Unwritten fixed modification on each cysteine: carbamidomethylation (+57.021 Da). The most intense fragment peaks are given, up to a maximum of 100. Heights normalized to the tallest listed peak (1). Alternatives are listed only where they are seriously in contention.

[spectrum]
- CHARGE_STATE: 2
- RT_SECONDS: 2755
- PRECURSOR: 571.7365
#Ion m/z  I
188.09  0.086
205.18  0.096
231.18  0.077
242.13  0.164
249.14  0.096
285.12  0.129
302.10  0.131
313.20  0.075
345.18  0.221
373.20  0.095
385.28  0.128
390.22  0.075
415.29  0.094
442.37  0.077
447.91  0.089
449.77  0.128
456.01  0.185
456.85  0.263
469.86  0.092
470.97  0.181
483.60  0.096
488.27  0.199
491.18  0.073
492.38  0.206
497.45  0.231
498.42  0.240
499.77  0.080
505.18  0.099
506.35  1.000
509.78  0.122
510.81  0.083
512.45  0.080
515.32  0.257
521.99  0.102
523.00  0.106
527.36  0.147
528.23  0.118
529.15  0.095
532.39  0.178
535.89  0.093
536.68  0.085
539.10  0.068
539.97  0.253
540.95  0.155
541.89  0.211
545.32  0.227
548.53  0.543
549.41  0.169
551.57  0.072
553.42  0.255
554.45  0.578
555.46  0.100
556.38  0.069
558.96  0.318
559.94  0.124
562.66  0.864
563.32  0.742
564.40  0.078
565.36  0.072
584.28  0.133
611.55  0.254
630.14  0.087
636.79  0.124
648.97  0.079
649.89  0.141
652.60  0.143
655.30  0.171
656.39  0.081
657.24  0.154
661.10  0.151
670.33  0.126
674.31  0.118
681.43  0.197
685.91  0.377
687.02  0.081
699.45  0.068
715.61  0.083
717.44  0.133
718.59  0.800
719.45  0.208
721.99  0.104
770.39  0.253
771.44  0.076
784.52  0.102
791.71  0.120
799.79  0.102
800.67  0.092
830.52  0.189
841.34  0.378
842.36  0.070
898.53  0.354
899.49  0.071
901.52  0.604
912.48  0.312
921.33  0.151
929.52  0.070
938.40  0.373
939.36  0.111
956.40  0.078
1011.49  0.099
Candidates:
1. WDADAGHNAW [very strong, 99%]
Modified residues: none | Precursor error: +0.6 ppm | Intensity explained: 20% | Backbone bonds with an ion: 8 of 9 | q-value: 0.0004 | Protein: Protocadherin gamma-C3 (PCDHGC3, Q9UN70) | Location: 596-605 | Termini: one end was not made by the enzyme
Ions assigned: 205.18 is y1, 302.10 is b2, 345.18 is a3, 373.20 is b3, 390.22 is y3, 488.27 is b4, 527.36 is y4, 562.66 is parent-H2O++, 584.28 is y5, 655.30 is y6, 656.39 is y6 M+1, 770.39 is y7, 771.44 is y7 M+1, 841.34 is y8, 842.36 is y8 M+1, 921.33 is b9-NH3, 938.40 is b9, 939.36 is b9 M+1, 956.40 is y9

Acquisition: This one is from Homo sapiens. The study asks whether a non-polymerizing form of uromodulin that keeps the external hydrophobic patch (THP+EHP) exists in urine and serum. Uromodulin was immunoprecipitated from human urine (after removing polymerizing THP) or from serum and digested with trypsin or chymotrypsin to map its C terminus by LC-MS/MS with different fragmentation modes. Experimental condition: method: Orbitrap Fusion Lumos, chymotrypsin digest, CID. The proteins had been digested by chymotrypsin. Fragmentation type: CID. Fragments were measured at unit resolution, so match them within 0.5 m/z.